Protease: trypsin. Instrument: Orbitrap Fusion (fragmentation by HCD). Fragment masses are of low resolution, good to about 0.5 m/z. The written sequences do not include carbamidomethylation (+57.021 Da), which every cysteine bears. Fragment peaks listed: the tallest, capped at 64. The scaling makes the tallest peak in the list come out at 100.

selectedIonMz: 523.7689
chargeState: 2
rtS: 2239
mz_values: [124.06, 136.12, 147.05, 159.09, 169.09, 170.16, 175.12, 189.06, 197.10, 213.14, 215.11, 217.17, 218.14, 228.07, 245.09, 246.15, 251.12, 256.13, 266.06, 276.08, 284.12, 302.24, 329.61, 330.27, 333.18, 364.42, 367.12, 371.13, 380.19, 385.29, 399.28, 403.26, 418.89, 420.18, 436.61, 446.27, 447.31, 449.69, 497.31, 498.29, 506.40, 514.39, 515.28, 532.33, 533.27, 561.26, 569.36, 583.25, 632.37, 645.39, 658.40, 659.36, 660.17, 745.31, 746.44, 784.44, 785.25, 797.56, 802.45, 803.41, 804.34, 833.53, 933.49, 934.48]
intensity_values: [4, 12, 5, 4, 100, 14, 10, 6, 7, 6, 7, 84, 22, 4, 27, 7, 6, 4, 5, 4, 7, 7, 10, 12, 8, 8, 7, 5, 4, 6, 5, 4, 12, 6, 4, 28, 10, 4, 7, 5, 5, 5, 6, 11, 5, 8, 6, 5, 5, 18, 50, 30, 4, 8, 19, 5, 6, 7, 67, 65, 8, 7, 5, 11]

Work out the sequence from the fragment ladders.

From precursor m/z 523.7689 and charge 2+, the neutral mass comes to 1045.523 Da.

In the y series, reading runs from the C-terminus and begins at water plus a proton (19.018):
y1 175.12: +156.10 = R
y3 333.18: +158.06 = a gap (could be A + S, or G + T, in either order)
y4 446.27: +113.09 = L/I
y5 561.26: +114.99 = D
y6 658.40: +97.14 = P
y7 745.31: +86.91 = S
y8 802.45: +57.14 = G
y9 933.49: +131.04 = M
Between the last y ion and the whole peptide (MH+): 113.04 = L/I

Starting from a proton (1.007), the b series reads from the N-terminus:
b2 245.09: +244.08 = a gap (could be D + E, or F + P, or L/I + M, or M(+15.99) + P, in either order)
b3 302.24: +57.15 = G

What the steps support is LMGSPDL(158.06 Da)R; they leave the rest open. Leu and Ile weigh the same, so both are written L.

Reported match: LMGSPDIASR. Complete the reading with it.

158.06 Da is AS, whose residues add up to 158.069.
Peptide mass: 1045.523 Da (calculated).

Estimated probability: 0.99
Fragment matches: 175.12: y1, 217.17: a2, 245.09: b2, 284.12: b3-H2O, 302.24: b3, 329.61: y6^2, 333.18: y3, 364.42: y7-H2O^2, 371.13: b4-H2O, 446.27: y4, 447.31: y4 M+1, 561.26: y5, 583.25: b6-H2O, 658.40: y6, 745.31: y7, 784.44: y8-H2O, 802.45: y8, 933.49: y9